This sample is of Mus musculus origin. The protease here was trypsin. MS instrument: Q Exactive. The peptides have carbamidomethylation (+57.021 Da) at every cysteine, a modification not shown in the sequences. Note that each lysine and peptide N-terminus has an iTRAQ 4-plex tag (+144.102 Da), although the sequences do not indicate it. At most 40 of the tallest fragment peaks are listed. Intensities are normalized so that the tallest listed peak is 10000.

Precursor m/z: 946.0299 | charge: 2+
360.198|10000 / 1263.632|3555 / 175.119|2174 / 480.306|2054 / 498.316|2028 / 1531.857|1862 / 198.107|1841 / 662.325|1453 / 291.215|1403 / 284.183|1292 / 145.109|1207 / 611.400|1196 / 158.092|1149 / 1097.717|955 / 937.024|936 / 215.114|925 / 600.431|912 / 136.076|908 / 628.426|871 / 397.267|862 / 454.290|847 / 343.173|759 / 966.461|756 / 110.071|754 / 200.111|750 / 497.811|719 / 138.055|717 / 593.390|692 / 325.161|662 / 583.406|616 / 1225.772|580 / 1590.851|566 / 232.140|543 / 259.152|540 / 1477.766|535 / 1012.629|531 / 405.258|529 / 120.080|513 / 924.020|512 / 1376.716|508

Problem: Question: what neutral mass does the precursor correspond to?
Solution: 1890.045 Da = 2 × (m/z − 1.00728).

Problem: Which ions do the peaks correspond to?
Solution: 175.119 y1 +R, 232.140 y2 +G, 360.198 y4 +GA, 966.461 y9, 1263.632 y12 +PSL, 1376.716 y13 +L, 1477.766 y14 +T, 1590.851 y15 +L, 628.426 b4, 1012.629 b8, 1531.857 b12, 158.092 y1-17, 215.114 y2-17, 343.173 y4-17, 397.267 b2-17, 498.316 b3-17, 611.400 b4-17, 497.811 b8-18^2, 600.431 a4, 937.024 precursor-18^2, 136.076 Y immonium, 145.109 tag ion

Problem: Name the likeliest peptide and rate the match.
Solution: RLTLPSLSLQYDGAGR
Certainty: confident